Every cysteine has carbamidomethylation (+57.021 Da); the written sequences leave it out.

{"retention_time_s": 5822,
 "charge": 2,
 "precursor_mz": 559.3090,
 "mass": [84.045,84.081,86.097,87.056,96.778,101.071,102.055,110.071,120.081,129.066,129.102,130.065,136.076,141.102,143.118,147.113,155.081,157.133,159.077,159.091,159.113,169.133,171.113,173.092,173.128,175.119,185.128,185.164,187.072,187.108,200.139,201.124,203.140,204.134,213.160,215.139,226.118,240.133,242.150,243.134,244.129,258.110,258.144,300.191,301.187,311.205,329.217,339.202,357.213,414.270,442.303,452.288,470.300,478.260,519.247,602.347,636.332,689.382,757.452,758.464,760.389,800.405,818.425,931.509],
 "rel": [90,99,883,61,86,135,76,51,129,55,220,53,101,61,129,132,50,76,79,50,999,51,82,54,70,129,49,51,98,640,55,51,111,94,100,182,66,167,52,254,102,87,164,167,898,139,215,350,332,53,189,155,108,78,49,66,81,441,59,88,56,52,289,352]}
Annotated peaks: 147.113 y1, 204.134 y2, 301.187 y3, 414.270 y4, 602.347 y6, 689.382 y7, 818.425 y8, 931.509 y9, 187.108 b2, 300.191 b3, 129.102 y1-H2O, 159.113 a2, 155.081 int(PG), 185.164 int(VL-CO), 213.160 int(VL), 215.139 int(TL), 243.134 int(LE), 84.045 Imm-E-H2O, 84.081 Imm-K-NH3, 86.097 Imm-L/I, 102.055 Imm-E
Candidate: SVLESSTLPGK (0.99)
Elemental formula: C48H84N12O18 | Explained intensity: 58% | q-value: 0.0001 | Order not fixed by the main ion series: S1-V2, S6-T7

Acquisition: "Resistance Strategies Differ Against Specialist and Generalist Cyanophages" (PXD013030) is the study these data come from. Sample details: organism: Synechococcus; treatment: cyanophage infection. Cleavage enzyme: trypsin. Setup: Q Exactive, HCD.